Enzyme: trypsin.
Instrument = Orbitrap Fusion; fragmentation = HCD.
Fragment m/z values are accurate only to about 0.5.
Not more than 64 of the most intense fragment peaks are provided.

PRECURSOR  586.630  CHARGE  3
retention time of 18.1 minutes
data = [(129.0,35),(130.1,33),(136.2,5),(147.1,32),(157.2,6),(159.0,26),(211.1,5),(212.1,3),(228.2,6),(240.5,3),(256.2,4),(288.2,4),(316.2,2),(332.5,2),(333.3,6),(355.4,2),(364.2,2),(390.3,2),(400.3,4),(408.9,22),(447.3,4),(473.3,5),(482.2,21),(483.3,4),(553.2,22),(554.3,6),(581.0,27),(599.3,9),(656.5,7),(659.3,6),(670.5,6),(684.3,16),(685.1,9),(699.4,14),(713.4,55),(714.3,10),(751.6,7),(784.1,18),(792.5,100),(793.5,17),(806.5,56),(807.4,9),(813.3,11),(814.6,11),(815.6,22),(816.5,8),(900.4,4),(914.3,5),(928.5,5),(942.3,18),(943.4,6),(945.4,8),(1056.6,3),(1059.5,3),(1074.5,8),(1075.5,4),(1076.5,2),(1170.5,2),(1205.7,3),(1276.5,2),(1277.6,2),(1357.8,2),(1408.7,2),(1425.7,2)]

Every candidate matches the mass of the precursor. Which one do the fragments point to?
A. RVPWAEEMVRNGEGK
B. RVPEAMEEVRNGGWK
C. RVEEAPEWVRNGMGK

The answer is B, RVPEAMEEVRNGGWK.

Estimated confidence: 99%
Peak annotations:
129.0  a1 or y1-H2O
147.1  y1
159.0  imm. W
228.2  a2
256.2  b2
333.3  y2
390.3  y3
408.9  y7^2
447.3  y4
473.3  y8^2
482.2  b4
483.3  b4 isotope
553.2  b5
554.3  b5 isotope
581.0  parent-H2O^3
599.3  b10^2
656.5  b11^2
684.3  b6
685.1  b6 isotope
699.4  y6-H2O
713.4  b13^2
792.5  y14-H2O^2
806.5  b14^2
813.3  b7
928.5  y8-NH3
942.3  b8
943.4  b8 isotope
945.4  y8
1074.5  y9
1075.5  y9 isotope
1276.5  y11
1277.6  y11 isotope
1408.7  b13-NH3
1425.7  b13